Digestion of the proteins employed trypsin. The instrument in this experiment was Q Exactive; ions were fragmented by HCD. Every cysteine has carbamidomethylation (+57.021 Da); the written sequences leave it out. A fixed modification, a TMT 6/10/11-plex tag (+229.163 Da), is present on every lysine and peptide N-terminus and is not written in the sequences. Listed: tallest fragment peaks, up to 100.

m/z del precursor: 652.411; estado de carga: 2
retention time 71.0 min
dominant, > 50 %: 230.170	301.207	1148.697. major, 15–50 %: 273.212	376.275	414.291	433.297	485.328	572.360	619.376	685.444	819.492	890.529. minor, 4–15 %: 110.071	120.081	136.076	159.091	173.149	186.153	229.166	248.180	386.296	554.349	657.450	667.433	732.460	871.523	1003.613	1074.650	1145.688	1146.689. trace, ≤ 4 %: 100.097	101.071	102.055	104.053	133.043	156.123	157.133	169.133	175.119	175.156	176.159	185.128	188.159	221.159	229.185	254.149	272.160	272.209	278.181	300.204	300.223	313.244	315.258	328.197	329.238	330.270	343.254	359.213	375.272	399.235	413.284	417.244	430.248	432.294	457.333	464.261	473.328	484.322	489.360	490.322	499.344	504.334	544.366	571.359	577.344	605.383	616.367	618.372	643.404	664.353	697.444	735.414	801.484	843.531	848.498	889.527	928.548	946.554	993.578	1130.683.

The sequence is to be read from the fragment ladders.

For the precursor at m/z 652.411 in charge state 2+, the neutral mass is 1302.807 Da.

y ions in order from the C-terminus, measured from water plus a proton (19.018):
y1 376.275: +357.257 = K(+229.16)
y2 433.297: +57.022 = G
y3 619.376: +186.079 = W
y4 732.460: +113.084 = L/I
y5 819.492: +87.032 = S
y6 890.529: +71.037 = A
y7 1003.613: +113.084 = L/I
Gap from the last y ion to MH+: 300.20 = A with the terminal +229.16

The b ladder begins at 1.007 (a proton) and is read from the N-terminus:
b1 301.207: +300.200 = A with the terminal +229.16
b2 414.291: +113.084 = L/I
b3 485.328: +71.037 = A
b4 572.360: +87.032 = S
b5 685.444: +113.084 = L/I
b6 871.523: +186.079 = W
b7 928.548: +57.025 = G
Subtracting water and the last b ion from MH+: 357.26 = K(+229.16)

The peptide AIASLWGK is the match, with a theoretical mass of 1302.807 Da. Caveat: nothing in these steps tells L from I.

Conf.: very high, 99%
Ion assignments: 376.275: y1; 433.297: y2; 619.376: y3; 732.460: y4; 819.492: y5; 890.529: y6; 1003.613: y7; 301.207: b1; 414.291: b2; 485.328: b3; 572.360: b4; 685.444: b5; 871.523: b6; 928.548: b7; 801.484: y5-H2O; 554.349: b4-H2O; 667.433: b5-H2O; 273.212: a1; 386.296: a2; 457.333: a3; 544.366: a4; 657.450: a5; 843.531: a6; 643.404: prec-H2O²⁺; 157.133: internal IA-CO; 185.128: internal IA; 254.149: internal IAS-H2O; 272.160: internal IAS; 159.091: W immonium; 230.170: intact tag